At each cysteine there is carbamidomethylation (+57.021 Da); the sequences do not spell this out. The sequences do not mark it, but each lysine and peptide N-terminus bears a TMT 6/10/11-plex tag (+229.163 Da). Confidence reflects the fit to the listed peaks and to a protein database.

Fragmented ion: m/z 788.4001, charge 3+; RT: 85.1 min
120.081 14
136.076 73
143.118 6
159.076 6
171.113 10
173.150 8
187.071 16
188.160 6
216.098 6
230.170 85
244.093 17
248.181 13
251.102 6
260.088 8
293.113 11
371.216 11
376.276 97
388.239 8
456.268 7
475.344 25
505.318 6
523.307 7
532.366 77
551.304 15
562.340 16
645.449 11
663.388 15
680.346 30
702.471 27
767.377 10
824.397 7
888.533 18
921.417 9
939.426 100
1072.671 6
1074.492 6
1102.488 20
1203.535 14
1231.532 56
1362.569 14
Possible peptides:
#1 TGYESGDYEMLGEGLGVK: 99%
PTMs: only the fixed ones; Formula: C98[13C]8H165N21[15N]2O35S; Explained intensity: 87%; Cleavages seen: 15 of 17; Organism: Mus musculus
Matched peaks:
y1: 376.276
y2: 475.344
y3: 532.366
y4: 645.449
y5: 702.471
y7: 888.533
b2: 388.239
b3: 551.304
b4: 680.346
b5: 767.377
b6: 824.397
b7: 939.426
b8: 1102.488
b9: 1231.532
b10: 1362.569
b7-18: 921.417
a3: 523.307
a8: 1074.492
a9: 1203.535
LG-28 internal: 143.118
GE-28 internal: 159.076
LG internal: 171.113
GE internal: 187.071
GEG internal: 244.093
SGD internal: 260.088
YE internal: 293.113
Y immonium: 136.076
cleaved tag: 230.170

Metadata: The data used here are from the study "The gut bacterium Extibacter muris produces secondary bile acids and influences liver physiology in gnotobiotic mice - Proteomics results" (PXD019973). Source species: Mus musculus. Sample conditions: material: liver. The protein sample was treated with trypsin for digestion. The experiment used Q Exactive HF as its mass spectrometer.